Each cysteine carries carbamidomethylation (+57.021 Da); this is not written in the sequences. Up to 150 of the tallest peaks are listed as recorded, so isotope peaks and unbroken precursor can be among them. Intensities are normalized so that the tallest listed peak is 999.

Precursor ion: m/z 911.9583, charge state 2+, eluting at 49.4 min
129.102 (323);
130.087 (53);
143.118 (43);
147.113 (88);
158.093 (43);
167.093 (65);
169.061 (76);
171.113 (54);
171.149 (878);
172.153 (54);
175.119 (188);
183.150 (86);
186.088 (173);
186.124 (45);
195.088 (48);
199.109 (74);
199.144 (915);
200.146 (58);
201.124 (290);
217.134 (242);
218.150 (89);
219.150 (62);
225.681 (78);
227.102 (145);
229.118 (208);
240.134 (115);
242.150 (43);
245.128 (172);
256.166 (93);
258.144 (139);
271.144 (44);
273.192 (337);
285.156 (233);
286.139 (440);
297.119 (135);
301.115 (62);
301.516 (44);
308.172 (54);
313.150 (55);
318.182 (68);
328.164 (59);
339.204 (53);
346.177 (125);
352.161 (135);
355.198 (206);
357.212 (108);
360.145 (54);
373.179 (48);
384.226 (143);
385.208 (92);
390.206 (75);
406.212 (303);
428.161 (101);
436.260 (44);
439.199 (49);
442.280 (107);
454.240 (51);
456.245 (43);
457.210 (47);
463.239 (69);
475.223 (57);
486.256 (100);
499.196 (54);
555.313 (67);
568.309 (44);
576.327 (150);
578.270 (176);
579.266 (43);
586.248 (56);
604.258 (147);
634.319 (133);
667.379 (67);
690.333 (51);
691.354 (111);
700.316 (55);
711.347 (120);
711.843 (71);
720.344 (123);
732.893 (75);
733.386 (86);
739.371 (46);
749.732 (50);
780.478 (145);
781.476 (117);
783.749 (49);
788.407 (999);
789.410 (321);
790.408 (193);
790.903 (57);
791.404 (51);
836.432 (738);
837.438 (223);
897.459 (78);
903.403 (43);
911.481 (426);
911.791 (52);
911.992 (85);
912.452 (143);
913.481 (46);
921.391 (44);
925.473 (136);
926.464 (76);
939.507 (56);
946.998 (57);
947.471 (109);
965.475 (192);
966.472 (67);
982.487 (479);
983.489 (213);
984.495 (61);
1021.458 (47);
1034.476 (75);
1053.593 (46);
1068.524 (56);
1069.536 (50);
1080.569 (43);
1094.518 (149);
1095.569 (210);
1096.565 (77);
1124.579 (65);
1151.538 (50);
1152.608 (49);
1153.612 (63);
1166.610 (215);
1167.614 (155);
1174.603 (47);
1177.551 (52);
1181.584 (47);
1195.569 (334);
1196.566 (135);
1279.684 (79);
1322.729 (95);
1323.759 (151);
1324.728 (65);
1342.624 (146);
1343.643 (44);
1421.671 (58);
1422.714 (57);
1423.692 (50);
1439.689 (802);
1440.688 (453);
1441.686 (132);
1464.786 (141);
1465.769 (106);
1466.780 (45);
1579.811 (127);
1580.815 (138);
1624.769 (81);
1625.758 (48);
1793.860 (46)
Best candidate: VVGQPFTEEPYGIGMAK
Reliability: secure
Lower-ranked matches: none
Modifications: none
Elemental formula: C83H127N19O25S
Share of listed intensity explained: 39%
Bonds covered: 11 of 16
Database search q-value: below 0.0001
Protein: Glutamate ABC transporter substrate-binding protein (OGH68_02860, A0ABY6I431)
Precursor neutral mass: 1821.902 Da
Stretches of unproven order: P10-I13, G14-M15
Ion assignments:
- y1, 147.113
- y2, 218.150
- y4, 406.212
- y8, 836.432
- y9, 965.475
- y10, 1094.518
- y11, 1195.569
- y12, 1342.624
- y13, 1439.689
- y13 2+, 720.344
- y15, 1624.769
- b2, 199.144
- b3, 256.166
- b4, 384.226
- y1-H2O, 129.102
- y1-NH3, 130.087
- y2-NH3, 201.124
- y9-H2O, 947.471
- y11-H2O, 1177.551
- y13-H2O, 1421.671
- y13-H2O 2+, 711.347
- a2, 171.149
- internal-VGQ, 285.156
- internal-PFT-H2O, 328.164
- internal-PFT, 346.177
- internal-PFTE, 475.223
- internal-PFTEE, 604.258
- a2 13C, 172.153
- b2 13C, 200.146
- y13-H2O 2+ 13C, 711.843
- y8 13C, 837.438
- y9 13C, 966.472
- y11 13C, 1196.566
- y13 13C, 1440.688
- y13 13C2, 1441.686
- y15 13C, 1625.758

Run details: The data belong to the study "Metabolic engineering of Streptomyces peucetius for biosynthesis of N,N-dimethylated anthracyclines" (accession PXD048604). Origin (species): Streptomyces peucetius subsp. caesius. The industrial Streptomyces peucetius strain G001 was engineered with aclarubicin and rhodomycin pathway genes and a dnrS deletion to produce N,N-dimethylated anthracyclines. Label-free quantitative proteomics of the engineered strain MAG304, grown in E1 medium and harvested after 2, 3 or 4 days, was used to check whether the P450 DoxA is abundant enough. The proteins underwent trypsin digestion. Fragment spectra were generated by HCD and measured on Q Exactive HF.